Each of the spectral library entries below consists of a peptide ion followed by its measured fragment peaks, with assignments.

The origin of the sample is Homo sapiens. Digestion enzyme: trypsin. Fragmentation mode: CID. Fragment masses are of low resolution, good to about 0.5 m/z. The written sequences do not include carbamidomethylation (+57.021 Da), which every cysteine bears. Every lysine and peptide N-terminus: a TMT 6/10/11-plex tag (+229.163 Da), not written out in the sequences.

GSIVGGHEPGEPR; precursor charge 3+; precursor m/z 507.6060
175.26 [416] [y1]
254.16 [150]
255.19 [166]
267.23 [145]
272.20 [4004] [y2]
273.19 [565]
284.15 [417]
376.30 [176]
381.00 [155]
399.97 [241]
405.38 [1618]
406.44 [158]
411.37 [344] [y7++]
419.26 [2091] [b7++]
419.99 [864]
427.87 [164]
458.38 [207] [y4]
459.25 [165]
468.33 [388] [y9++]
469.96 [1254]
471.90 [189]
474.54 [207]
475.41 [448]
476.37 [141]
483.88 [8822] [b8++]
484.86 [583]
486.16 [471]
487.22 [603] [b3]
488.24 [241] [b3 iso1]
489.36 [247]
490.27 [232]
492.40 [203]
495.18 [350]
496.24 [410]
498.58 [533]
499.38 [372]
500.55 [209]
501.84 [1305] [p-H2O+++]
530.35 [197]
532.51 [287] [b9++]
555.31 [4729] [y5]
556.28 [1442] [y5 iso1]
557.30 [175]
560.52 [177]
561.46 [200]
586.37 [415] [b4]
587.39 [162] [b4 iso1]
611.40 [616]
616.49 [514]
625.44 [9999] [b11++ or b5-H2O]
626.22 [1499]
629.35 [272]
643.38 [178]
683.08 [158]
684.29 [995] [y6]
685.34 [270] [y6 iso1]
700.42 [967] [b6]
701.36 [289] [b6 iso1]
742.40 [252]
837.42 [322] [b7]
841.51 [187]
858.49 [141]
966.48 [652] [b8]
967.52 [291] [b8 iso1]
Assignment confidence: firm, 99%

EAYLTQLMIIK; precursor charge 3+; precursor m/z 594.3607
230.16 [115]
367.18 [157]
375.33 [181]
376.28 [3454] [y1]
377.30 [539] [y1 iso1]
395.30 [163]
404.19 [147]
423.76 [127]
459.38 [388] [b6-H2O++]
468.29 [897] [b6++]
471.34 [157]
475.23 [115]
477.29 [158]
488.42 [202]
489.37 [4209] [y2]
490.36 [939] [y2 iso1]
503.27 [381]
512.15 [128]
517.07 [155]
524.92 [8295] [b7++]
525.87 [465]
561.37 [193]
562.32 [115]
572.49 [117]
573.61 [231]
574.72 [168]
576.47 [652]
577.45 [269]
578.48 [313]
580.20 [116]
581.47 [249] [b8-H2O++]
582.51 [469]
583.41 [169]
584.31 [374] [y3-H2O]
585.60 [615]
588.13 [243]
602.45 [1798] [y3]
603.41 [411] [y3 iso1]
604.21 [135]
628.32 [112]
629.50 [118]
632.90 [168]
637.65 [116]
638.57 [132]
644.78 [223]
646.98 [9999] [b9++]
647.89 [947]
653.93 [152]
686.96 [124]
703.56 [6718] [b10++]
704.41 [1316]
706.33 [346] [b4]
707.38 [146] [b4 iso1]
711.16 [190]
733.44 [685] [y4]
734.43 [297] [y4 iso1]
769.54 [115]
807.44 [120] [b5]
935.45 [612] [b6]
936.47 [230] [b6 iso1]
1048.49 [571] [b7]
1049.43 [244] [b7 iso1]
1179.53 [226] [b8]
1180.58 [113] [b8 iso1]
Assignment confidence: firm, 99%

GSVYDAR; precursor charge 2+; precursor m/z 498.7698
158.10 [153]
175.14 [359] [y1]
211.21 [107]
229.17 [356] [y2-NH3]
230.27 [123]
246.18 [5893] [y2]
247.16 [569]
376.33 [125]
411.45 [142]
420.67 [1092]
421.42 [247]
466.97 [753]
468.08 [174]
468.89 [801]
473.29 [187]
477.59 [246]
478.39 [176]
481.12 [502]
483.98 [123]
487.53 [123]
490.06 [1467] [p-H2O++]
490.97 [183]
526.91 [165]
636.39 [129] [b4]
751.33 [9999] [b5]
752.32 [3491] [b5 iso1]
753.29 [203]
822.44 [275] [b6]
823.43 [103] [b6 iso1]
838.56 [189]
839.48 [390]
840.46 [390]
841.45 [324]
842.50 [154]
Assignment confidence: good, 95%